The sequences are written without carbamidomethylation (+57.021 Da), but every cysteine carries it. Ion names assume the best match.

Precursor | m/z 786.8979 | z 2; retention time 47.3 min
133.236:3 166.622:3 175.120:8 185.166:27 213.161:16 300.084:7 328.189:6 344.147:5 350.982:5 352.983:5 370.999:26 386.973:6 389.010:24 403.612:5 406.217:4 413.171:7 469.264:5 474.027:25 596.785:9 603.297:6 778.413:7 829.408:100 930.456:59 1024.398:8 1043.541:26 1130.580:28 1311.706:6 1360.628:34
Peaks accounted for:
m/z 175.120: y1
m/z 185.166: a2
m/z 213.161: b2
m/z 328.189: b3
m/z 344.147: int LN[+0.9840]D
m/z 829.408: y7
m/z 930.456: y8
m/z 1043.541: y9
m/z 1130.580: y10
m/z 1360.628: y12
Assignment: VLN[+0.9840]DSLTPEIEADR
Match confidence: 0.99
PTMs: deamidation on N3 | Calculated monoisotopic mass: 1571.7679 Da | Precursor error: +8.5 ppm | Bonds covered: 7 of 13 | From protein: Dachshund homolog 1 (DACH1, Q9UI36) | Observed mass: 1571.781 Da | Order taken from the database: V1-L2, P8-D13

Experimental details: Derived from Homo sapiens. The protease used was trypsin. Acquired with HCD fragmentation.